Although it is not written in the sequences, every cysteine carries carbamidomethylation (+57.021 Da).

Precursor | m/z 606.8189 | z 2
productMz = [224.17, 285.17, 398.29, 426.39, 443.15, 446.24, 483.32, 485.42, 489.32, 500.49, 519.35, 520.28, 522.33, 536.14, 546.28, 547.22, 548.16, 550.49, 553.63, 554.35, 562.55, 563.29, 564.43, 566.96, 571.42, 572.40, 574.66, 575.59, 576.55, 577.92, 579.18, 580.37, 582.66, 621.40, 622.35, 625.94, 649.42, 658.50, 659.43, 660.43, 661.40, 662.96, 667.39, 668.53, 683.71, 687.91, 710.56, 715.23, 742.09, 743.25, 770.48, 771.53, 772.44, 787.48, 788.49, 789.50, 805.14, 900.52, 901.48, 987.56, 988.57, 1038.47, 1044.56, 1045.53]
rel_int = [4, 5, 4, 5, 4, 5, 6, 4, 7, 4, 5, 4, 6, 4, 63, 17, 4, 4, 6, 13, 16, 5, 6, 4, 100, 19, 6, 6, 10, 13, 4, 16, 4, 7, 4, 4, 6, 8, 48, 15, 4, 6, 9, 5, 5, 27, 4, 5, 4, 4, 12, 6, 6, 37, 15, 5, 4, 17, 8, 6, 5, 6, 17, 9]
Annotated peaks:
489.32  y4
546.28  y5 +G
659.43  y6 +L
787.48  y7 +Q
900.52  y8 +L
987.56  y9 +S
1044.56  y10 +G
571.42  y11 2+ +P
426.39  b5
554.35  b6 +Q
667.39  b7 +L
1038.47  b11
770.48  y7-NH3
562.55  y11-H2O 2+
649.42  b7-H2O
285.17  a4
398.29  a5
547.22  y5 M+1
660.43  y6 M+1
771.53  y7-NH3 M+1
788.49  y7 M+1
901.48  y8 M+1
1045.53  y10 M+1
First choice: APGSLQLGAQDR
Match confidence: 99%
Mods: none
Calculated mass: 1211.6258 Da
Precursor error: -2.1 ppm
Intensity explained: 63%
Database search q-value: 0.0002
Source protein: hexokinase (HK3, A0A8V0Y5M6)
Species: Gallus gallus
Neutral mass: 1211.623 Da
Order taken from the database: A9-D11

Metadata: Species sampled: Gallus gallus. Sample details: material: spermatozoa. Enzymatic digestion was performed using trypsin. Acquisition was done on LTQ Orbitrap Velos. Low-resolution MS/MS; allow 0.5 m/z on fragment masses.